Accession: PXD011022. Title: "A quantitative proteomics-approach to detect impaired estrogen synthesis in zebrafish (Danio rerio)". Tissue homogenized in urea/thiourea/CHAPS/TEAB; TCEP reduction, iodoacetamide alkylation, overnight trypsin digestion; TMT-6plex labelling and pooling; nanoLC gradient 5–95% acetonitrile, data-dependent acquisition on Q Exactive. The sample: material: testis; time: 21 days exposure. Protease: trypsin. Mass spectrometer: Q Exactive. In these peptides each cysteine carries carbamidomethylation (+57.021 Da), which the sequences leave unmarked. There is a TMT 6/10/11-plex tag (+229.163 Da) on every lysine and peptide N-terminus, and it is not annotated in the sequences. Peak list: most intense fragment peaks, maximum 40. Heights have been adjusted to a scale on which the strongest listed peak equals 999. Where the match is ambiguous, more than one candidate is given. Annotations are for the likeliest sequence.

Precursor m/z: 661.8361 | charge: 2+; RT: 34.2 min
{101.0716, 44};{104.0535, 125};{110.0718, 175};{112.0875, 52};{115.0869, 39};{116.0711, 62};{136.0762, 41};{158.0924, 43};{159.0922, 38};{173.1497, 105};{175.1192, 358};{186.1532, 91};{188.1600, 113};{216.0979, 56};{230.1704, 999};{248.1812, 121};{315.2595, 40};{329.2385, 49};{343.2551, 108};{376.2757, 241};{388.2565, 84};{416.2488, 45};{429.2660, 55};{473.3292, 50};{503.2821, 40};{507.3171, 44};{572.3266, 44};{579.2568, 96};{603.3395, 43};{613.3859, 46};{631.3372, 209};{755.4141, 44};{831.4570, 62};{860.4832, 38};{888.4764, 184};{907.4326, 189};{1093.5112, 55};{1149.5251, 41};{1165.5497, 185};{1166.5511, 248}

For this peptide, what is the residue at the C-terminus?
R (arginine).

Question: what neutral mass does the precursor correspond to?
(m/z − 1.00728) × 2 = 1321.658 Da.

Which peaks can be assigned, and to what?
101.0716 → imm Q
104.0535 → imm M
112.0875 → imm R-NH3
158.0924 → y1-NH3
159.0922 → imm W
175.1192 → y1
230.1704 → tag ion
388.2565 → a1
416.2488 → b1
503.2821 → b2
579.2568 → y5
603.3395 → a3
631.3372 → b3
831.4570 → b5
860.4832 → a6
888.4764 → b6
907.4326 → y8

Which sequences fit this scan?
WSQLSGMER
Match confidence: 99%

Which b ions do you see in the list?
b1, b2, b3, b5 and b6.

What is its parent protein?
4-trimethylaminobutyraldehyde dehydrogenase A (aldh9a1a, Q7ZVB2), residues 79 to 87 (not unique: other genes encoding it, 1).